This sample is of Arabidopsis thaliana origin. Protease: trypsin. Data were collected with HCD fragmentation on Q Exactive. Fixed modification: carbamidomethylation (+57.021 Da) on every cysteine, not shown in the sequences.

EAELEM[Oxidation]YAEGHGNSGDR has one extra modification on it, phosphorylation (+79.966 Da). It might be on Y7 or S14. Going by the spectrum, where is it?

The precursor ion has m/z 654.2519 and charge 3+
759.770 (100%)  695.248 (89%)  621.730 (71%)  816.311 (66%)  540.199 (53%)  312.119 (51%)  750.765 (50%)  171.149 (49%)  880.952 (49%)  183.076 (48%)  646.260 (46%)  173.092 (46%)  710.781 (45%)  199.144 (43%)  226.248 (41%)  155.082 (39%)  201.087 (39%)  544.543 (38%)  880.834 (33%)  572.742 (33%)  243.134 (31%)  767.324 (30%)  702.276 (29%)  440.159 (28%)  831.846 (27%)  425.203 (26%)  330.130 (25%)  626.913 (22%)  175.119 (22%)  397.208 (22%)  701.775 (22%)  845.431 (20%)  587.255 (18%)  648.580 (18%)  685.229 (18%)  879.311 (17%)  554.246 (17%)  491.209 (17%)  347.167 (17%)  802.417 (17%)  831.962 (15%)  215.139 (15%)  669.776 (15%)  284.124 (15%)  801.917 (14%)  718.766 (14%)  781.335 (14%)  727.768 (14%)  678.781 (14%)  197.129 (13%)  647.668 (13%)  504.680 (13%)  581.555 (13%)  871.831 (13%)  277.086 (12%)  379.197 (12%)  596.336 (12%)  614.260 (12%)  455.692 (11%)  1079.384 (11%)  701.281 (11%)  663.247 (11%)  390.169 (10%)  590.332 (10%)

The residue carrying it is S14: EAELEM[Oxidation]YAEGHGNS[Phospho]GDR. Checked against y(8)^2 at 440.159, y(10)^2 at 540.199 and y(6) at 685.229: S14 fits, no fit for Y7.

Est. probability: 99%
Ion assignments: y(13)^2 at 759.770 | y(12)^2 at 695.248 | y(11)^2 at 621.730 | y(14)^2 at 816.311 | y(10)^2 at 540.199 | b(3)-18 at 312.119 | y(13)-18^2 at 750.765 | b(2)-18 at 183.076 | y(12)-98^2 at 646.260 | a(2) at 173.092 | y(13)-98^2 at 710.781 | b(2) at 201.087 | y(14)^3 at 544.543 | y(15)^2 at 880.834 | y(11)-98^2 at 572.742 | int EL at 243.134 | y(14)-98^2 at 767.324 | y(8)^2 at 440.159 | y(15)-98^2 at 831.846 | b(4)-18 at 425.203 | b(3) at 330.130 | y(1) at 175.119 | y(6)-98 at 587.255 | precursor-17^3 at 648.580 | y(6) at 685.229 | y(8) at 879.311 | b(5)-18 at 554.246 | y(10)-98^2 at 491.209 | y(3) at 347.167 | int EL-28 at 215.139 | y(8)-98 at 781.335 | y(13)-64^2 at 727.768 | y(9)^2 at 504.680 | y(15)-18^2 at 871.831 | int EM[Oxidation] at 277.086 | y(9)-98^2 at 455.692 | y(10) at 1079.384 | b(6)-18 at 701.281 | y(12)-64^2 at 663.247 | int LEM[Oxidation] at 390.169